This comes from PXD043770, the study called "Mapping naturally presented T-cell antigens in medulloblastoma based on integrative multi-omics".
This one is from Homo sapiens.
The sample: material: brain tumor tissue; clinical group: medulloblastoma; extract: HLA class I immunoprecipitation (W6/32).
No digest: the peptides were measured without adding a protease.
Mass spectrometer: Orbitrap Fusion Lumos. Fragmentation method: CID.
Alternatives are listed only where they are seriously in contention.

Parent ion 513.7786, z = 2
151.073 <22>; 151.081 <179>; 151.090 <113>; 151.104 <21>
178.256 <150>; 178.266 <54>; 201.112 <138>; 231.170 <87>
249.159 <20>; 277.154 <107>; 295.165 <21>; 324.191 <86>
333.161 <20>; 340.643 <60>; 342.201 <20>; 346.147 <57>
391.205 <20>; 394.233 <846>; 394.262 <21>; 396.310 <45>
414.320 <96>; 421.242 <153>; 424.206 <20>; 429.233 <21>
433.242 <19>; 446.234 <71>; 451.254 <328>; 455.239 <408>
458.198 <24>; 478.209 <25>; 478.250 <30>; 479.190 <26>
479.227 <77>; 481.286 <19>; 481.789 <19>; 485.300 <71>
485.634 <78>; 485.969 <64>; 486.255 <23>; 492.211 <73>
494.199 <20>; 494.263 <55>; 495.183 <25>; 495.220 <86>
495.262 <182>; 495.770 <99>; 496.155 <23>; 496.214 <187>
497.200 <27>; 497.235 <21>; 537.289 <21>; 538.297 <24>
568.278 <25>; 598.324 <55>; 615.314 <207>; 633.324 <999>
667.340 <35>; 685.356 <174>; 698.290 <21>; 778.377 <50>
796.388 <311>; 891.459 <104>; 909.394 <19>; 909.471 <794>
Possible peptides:
#1 EVISGFYLV (99%)
Modifications: none
Theoretical neutral mass: 1025.5433 Da
Precursor error: -0.7 ppm
Explained intensity: 54%
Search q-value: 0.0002
Species: Homo sapiens
Fragment ions: 633.324 (b6) | 394.233 (y3) | 909.471 (b8) | 796.388 (b7) | 615.314 (b6-H2O) | 685.356 (y6) | 277.154 (YL internal) | 891.459 (b8-H2O) | 231.170 (y2) | 324.191 (b3-H2O) | 598.324 (y5) | 778.377 (b7-H2O) | 667.340 (y6-H2O) | 486.255 (b5) | 429.233 (b4) | 249.159 (YL-CO internal) | 342.201 (b3)